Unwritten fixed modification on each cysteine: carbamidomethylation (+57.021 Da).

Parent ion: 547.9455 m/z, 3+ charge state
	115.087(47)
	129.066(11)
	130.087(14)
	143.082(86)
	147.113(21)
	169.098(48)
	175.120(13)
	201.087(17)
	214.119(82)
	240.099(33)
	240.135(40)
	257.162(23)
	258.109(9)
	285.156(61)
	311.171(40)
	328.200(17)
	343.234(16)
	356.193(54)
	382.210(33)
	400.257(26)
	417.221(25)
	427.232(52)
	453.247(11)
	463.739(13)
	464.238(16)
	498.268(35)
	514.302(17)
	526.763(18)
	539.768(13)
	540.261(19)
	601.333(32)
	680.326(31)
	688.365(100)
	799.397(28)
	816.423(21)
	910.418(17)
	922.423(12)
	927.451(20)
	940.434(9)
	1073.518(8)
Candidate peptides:
- AAAAAAAAEQQSSNGPVK, probability 99%
PTMs: none
Theoretical neutral mass: 1640.8118 Da
Precursor error: +1.7 ppm
Intensity explained: 70%
Neutral mass: 1640.815 Da
Order not shown by the fragments: E9-Q10, P16-V17
Fragment annotation:
	115.087(47) (a2)
	129.066(11) (unknown)
	130.087(14) (y1-17)
	143.082(86) (b2)
	147.113(21) (y1)
	169.098(48) (unknown)
	175.120(13) (unknown)
	201.087(17) (internal-AE)
	214.119(82) (b3)
	240.099(33) (internal-EQ-18)
	240.135(40) (unknown)
	257.162(23) (a4)
	258.109(9) (internal-EQ)
	285.156(61) (b4)
	311.171(40) (unknown)
	328.200(17) (a5)
	343.234(16) (y3)
	356.193(54) (b5)
	382.210(33) (unknown)
	400.257(26) (y4)
	417.221(25) (unknown)
	427.232(52) (b6)
	453.247(11) (unknown)
	463.739(13) (y9-18^2+)
	464.238(16) (unknown)
	498.268(35) (b7)
	514.302(17) (y5)
	526.763(18) (unknown)
	539.768(13) (unknown)
	540.261(19) (unknown)
	601.333(32) (y6)
	680.326(31) (unknown)
	688.365(100) (y7)
	799.397(28) (y8-17)
	816.423(21) (y8)
	910.418(17) (unknown)
	922.423(12) (unknown)
	927.451(20) (y9-17)
	940.434(9) (unknown)
	1073.518(8) (y10)

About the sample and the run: Sample source (organism): Homo sapiens. Peptides were produced with trypsin as the protease. Fragmentation method: HCD.